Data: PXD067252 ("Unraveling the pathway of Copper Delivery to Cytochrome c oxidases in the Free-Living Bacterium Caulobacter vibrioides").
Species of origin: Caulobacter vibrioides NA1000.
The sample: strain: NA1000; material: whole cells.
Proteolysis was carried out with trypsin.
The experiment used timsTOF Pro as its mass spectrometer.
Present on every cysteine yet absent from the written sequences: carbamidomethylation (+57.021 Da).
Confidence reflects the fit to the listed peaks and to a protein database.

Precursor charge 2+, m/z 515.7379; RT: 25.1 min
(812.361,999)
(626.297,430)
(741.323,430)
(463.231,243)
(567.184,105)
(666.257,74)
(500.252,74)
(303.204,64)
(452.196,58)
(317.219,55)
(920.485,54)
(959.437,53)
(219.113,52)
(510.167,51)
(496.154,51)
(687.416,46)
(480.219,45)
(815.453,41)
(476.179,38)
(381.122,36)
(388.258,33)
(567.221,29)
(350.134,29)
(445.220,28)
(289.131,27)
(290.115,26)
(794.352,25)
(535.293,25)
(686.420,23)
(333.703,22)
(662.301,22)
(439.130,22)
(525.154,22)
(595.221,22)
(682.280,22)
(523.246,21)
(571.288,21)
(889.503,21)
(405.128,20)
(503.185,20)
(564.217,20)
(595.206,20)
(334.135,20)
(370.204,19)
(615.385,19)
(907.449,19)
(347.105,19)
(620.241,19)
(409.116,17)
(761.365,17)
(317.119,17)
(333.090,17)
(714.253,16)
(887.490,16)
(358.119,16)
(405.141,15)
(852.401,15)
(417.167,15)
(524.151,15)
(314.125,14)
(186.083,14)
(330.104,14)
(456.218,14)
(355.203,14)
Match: AFADYCGVK (very strong)
Chemical formula: C46H67N11O14S
Intensity explained: 65%
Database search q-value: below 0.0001
Taxon: Caulobacter vibrioides
Observed mass: 1029.461 Da
Order not fixed by the main ion series: G7-K9
Peak assignments:
b2 219.11
y3 303.20
int ADY 350.13
int YCG 381.12
int DYC 439.13
y4-H2O 445.22
y4 463.23
y8^2+ 480.22
int ADYC 510.17
y5 626.30
y6 741.32
y7-H2O 794.35
y7 812.36
y8 959.44
Looks chimeric with: AAAEANLALGK, charge 2, m/z 514.79; its peaks: y3 317.22, y4 388.26, y6 615.39, y7 686.42